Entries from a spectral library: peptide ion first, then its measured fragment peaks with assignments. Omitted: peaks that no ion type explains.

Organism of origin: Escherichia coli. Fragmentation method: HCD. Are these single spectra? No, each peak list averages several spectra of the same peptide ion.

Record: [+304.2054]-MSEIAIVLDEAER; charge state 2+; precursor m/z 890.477
mz=102.056; relInt=0.113; label=imm E
mz=104.054; relInt=0.099; label=imm M
mz=158.094; relInt=0.155; label=y1-NH3
mz=175.121; relInt=1.000; label=y1
mz=287.138; relInt=0.080; label=y2-NH3
mz=305.212; relInt=0.302; label=whole tag
mz=358.173; relInt=0.085; label=y3-NH3
mz=375.203; relInt=0.306; label=y3
mz=408.259; relInt=0.175; label=a1
mz=436.254; relInt=0.687; label=b1
mz=486.236; relInt=0.080; label=y4-H2O
mz=504.246; relInt=0.874; label=y4
mz=523.288; relInt=0.153; label=b2
mz=619.273; relInt=0.117; label=y5
mz=624.337; relInt=0.113; label=a3
mz=652.331; relInt=0.458; label=b3
mz=732.359; relInt=0.157; label=y6
mz=765.417; relInt=0.237; label=b4
mz=831.429; relInt=0.235; label=y7
mz=836.455; relInt=0.412; label=b5
mz=944.516; relInt=0.178; label=y8
mz=949.541; relInt=0.264; label=b6
mz=1015.552; relInt=0.388; label=y9
mz=1048.610; relInt=0.137; label=b7
mz=1128.639; relInt=0.248; label=y10
mz=1257.684; relInt=0.148; label=y11
mz=1276.725; relInt=0.083; label=b9
mz=1344.716; relInt=0.632; label=y12
P(correct): 99%

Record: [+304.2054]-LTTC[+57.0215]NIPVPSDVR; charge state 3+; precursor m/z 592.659
mz=133.044; relInt=0.249; label=imm C(cam)
mz=158.093; relInt=0.057; label=y1-NH3
mz=169.135; relInt=0.337; label=int PV-CO
mz=175.120; relInt=0.284; label=y1
mz=197.130; relInt=0.117; label=int PV
mz=257.162; relInt=0.057; label=y2-NH3
mz=274.189; relInt=0.947; label=y2
mz=275.083; relInt=0.100; label=int C[+57.0215]N
mz=300.121; relInt=0.135; label=int PSD
mz=305.211; relInt=0.174; label=whole tag
mz=399.191; relInt=0.073; label=int VPSD
mz=418.296; relInt=0.455; label=b1
mz=519.345; relInt=0.173; label=b2
mz=556.274; relInt=0.109; label=y5-NH3
mz=573.303; relInt=0.359; label=y5
mz=602.384; relInt=0.111; label=b3-H2O
mz=620.397; relInt=0.096; label=b3
mz=769.425; relInt=1.000; label=y7
mz=780.428; relInt=0.108; label=b4
mz=866.479; relInt=0.058; label=a5
mz=894.467; relInt=0.434; label=b5
P(correct): 99%

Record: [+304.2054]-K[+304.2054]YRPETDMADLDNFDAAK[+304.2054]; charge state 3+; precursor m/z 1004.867
mz=305.213; relInt=0.614; label=whole tag
mz=451.318; relInt=0.873; label=y1
mz=522.357; relInt=0.415; label=y2
mz=593.394; relInt=0.655; label=y3
mz=708.416; relInt=0.292; label=y4
mz=737.512; relInt=0.132; label=b1
mz=749.932; relInt=0.954; label=b7 2+
mz=815.456; relInt=0.098; label=b8 2+
mz=908.484; relInt=1.000; label=b10 2+
mz=965.029; relInt=0.140; label=b11 2+
mz=969.528; relInt=0.291; label=y6
mz=999.203; relInt=0.238; label=prec-NH3 3+
mz=1022.545; relInt=0.428; label=b12 2+
mz=1079.549; relInt=0.250; label=b13 2+
mz=1210.590; relInt=0.326; label=b15 2+
mz=1246.107; relInt=0.103; label=b16 2+
mz=1514.743; relInt=0.095; label=y11
mz=1815.945; relInt=0.135; label=b10
P(correct): 99%

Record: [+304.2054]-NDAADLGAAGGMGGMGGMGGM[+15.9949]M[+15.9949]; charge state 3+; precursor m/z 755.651
mz=102.056; relInt=0.166; label=y1-CH4SO
mz=104.053; relInt=0.378; label=imm M
mz=166.054; relInt=0.432; label=y1
mz=246.092; relInt=0.114; label=int GGM
mz=249.091; relInt=0.122; label=y2-CH4SO
mz=262.086; relInt=0.166; label=int GGM[+15.9949]
mz=305.210; relInt=0.109; label=whole tag
mz=313.090; relInt=0.267; label=y2
mz=363.134; relInt=0.165; label=y4-CH4SO
mz=370.113; relInt=0.104; label=y3
mz=419.254; relInt=0.119; label=b1
mz=427.133; relInt=0.200; label=y4
mz=534.282; relInt=0.273; label=b2
mz=605.315; relInt=0.248; label=b3
mz=608.218; relInt=0.098; label=y7-CH4SO
mz=672.213; relInt=0.113; label=y7
mz=676.355; relInt=0.245; label=b4
mz=791.383; relInt=1.000; label=b5
mz=904.470; relInt=0.165; label=b6
mz=961.488; relInt=0.381; label=b7
mz=1032.525; relInt=0.236; label=b8
mz=1103.565; relInt=0.100; label=b9
mz=1217.612; relInt=0.137; label=b11
P(correct): 98%

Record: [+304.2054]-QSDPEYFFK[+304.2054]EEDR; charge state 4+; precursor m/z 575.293
mz=101.072; relInt=0.248; label=imm Q
mz=102.056; relInt=0.158; label=imm E
mz=136.077; relInt=0.584; label=imm Y
mz=158.094; relInt=0.165; label=y1-NH3
mz=175.120; relInt=1.000; label=y1
mz=290.148; relInt=0.177; label=y2
mz=305.210; relInt=0.357; label=whole tag
mz=433.270; relInt=0.317; label=b1
mz=564.306; relInt=0.178; label=y6 2+
mz=635.332; relInt=0.409; label=b3
mz=637.841; relInt=0.197; label=y7 2+
mz=719.369; relInt=0.204; label=y8 2+
mz=832.420; relInt=0.163; label=y10 2+
mz=861.424; relInt=0.127; label=b5
P(correct): 99%

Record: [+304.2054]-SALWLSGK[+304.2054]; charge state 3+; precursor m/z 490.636
mz=159.093; relInt=1.000; label=imm W
mz=305.212; relInt=0.135; label=whole tag
mz=392.245; relInt=0.143; label=b1
mz=435.291; relInt=0.078; label=a2
mz=445.272; relInt=0.098; label=b2-H2O
mz=451.320; relInt=0.249; label=y1
mz=463.283; relInt=0.385; label=b2
mz=508.342; relInt=0.187; label=y2
mz=548.375; relInt=0.121; label=a3
mz=576.370; relInt=0.575; label=b3
mz=595.375; relInt=0.314; label=y3
mz=708.458; relInt=0.061; label=y4
mz=734.453; relInt=0.069; label=a4
mz=762.451; relInt=0.134; label=b4
P(correct): 99%